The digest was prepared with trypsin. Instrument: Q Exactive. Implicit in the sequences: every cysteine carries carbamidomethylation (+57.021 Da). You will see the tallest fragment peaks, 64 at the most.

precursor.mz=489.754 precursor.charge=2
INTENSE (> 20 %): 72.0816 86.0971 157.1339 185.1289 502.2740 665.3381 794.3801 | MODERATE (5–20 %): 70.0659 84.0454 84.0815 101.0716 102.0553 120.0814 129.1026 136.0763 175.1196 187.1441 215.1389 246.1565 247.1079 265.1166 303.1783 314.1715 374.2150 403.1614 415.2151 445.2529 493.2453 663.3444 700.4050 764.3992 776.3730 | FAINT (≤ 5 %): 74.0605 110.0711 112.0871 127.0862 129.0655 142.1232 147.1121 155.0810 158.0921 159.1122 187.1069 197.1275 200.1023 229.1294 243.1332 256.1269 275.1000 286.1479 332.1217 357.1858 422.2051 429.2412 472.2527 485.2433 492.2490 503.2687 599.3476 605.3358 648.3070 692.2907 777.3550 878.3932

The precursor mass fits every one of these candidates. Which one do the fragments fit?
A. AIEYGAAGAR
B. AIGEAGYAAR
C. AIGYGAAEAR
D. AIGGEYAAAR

Choice A (AIEYGAAGAR).

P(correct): 99%
Assigned peaks:
84.0454,imm(E-H2O)
86.0971,imm(L/I)
101.0716,int(GA-CO)
102.0553,imm(E)
112.0871,imm(R-NH3)
129.0655,int(GA)
136.0763,imm(Y)
157.1339,a2
158.0921,y1-NH3
175.1196,y1
185.1289,b2
200.1023,int(GAA)
215.1389,int(IE-CO)
229.1294,y2-NH3
243.1332,int(IE)
246.1565,y2
286.1479,y3-NH3
303.1783,y3
314.1715,b3
357.1858,y4-NH3
374.2150,y4
445.2529,y5
485.2433,y6-NH3
502.2740,y6
648.3070,y7-NH3
665.3381,y7
776.3730,y8-H2O
777.3550,y8-NH3
794.3801,y8